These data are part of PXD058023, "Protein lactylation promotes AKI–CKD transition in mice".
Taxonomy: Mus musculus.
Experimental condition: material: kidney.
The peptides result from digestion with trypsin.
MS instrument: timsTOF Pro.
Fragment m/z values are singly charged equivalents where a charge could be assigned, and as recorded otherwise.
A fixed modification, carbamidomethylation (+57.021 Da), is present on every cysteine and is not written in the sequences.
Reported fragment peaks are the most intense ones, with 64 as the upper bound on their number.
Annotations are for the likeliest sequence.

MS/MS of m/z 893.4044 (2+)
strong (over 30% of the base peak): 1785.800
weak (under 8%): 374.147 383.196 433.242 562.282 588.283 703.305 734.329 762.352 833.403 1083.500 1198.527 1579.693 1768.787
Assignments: y4 at 433.242, y5 at 562.282, y7 at 734.329, y8 at 833.403, y10 at 1083.500, y11 at 1198.527, b4 at 374.147, b5 at 588.283, b6 at 703.305, y13-NH3++ at 762.352, parent at 1785.800
Peptide candidates:
* GMGQK(+86.04)DSYVGDEAQSK	40%
Measured neutral mass: 1784.794 Da